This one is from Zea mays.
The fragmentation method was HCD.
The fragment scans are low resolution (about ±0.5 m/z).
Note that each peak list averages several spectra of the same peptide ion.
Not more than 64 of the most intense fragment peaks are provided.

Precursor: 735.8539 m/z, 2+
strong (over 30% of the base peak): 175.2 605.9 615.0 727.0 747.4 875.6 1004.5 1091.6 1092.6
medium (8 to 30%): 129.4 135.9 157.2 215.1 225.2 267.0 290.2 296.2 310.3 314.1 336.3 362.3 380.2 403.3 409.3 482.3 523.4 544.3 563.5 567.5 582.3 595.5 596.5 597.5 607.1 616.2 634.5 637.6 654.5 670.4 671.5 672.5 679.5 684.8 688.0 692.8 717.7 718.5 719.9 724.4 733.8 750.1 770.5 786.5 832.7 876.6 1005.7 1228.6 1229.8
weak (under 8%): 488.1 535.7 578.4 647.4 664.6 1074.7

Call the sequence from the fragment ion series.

The 2+ precursor at m/z 735.8539 corresponds to a neutral mass of 1469.693 Da.

Stepping through the y ions from the C-terminus, beginning from water plus a proton (19.018):
y1 175.2: +156.2 = R
y2 290.2: +115.0 = D
y3 403.3: +113.1 = L/I
y? 563.5: +160.2 = possibly C + G (order not shown)
y? 634.5: +71.0 = A
y? 747.4: +112.9 = L/I
y? 875.6: +128.2 = K/Q
y? 1004.5: +128.9 = E
y? 1091.6: +87.1 = S
y? 1228.6: +137.0 = H
Whole peptide (MH+) minus the last y ion: 242.1 = possibly E + L/I, or K/Q + N (order not shown)

The b ions, taken from the N-terminus, build up from a proton (1.007):
b? 380.2: +379.2 = unidentified residues
b? 596.5: +216.3 = possibly C + L/I, or D + T, or E + S (order not shown)
b? 724.4: +127.9 = K/Q

Combined: [242.1 Da]HSE(K/Q)LA[160.2 Da]LDR. These steps give only the mass of each gap. Mass does not tell L from I, so L stands for either.

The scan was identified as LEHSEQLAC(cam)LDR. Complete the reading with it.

242.1: LE, 242.127 by calculation
160.2: C(cam), 160.031 by calculation
The whole peptide comes to 1469.693 Da, against 1469.693 measured.

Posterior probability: 99%
What each peak is: 175.2 (y1); 290.2 (y2); 403.3 (y3); 563.5 (y4); 634.5 (y5); 747.4 (y6); 875.6 (y7); 1004.5 (y8); 1091.6 (y9); 1228.6 (y10); 615.0 (y10^2+); 679.5 (y11^2+); 380.2 (b3); 596.5 (b5); 724.4 (b6); 157.2 (y1-H2O); 1074.7 (y9-NH3); 605.9 (y10-H2O^2+); 225.2 (b2-H2O); 362.3 (b3-H2O); 578.4 (b5-H2O); 215.1 (a2); 727.0 (precursor-H2O^2+); 876.6 (y7 13C); 1005.7 (y8 13C); 1092.6 (y9 13C); 1229.8 (y10 13C)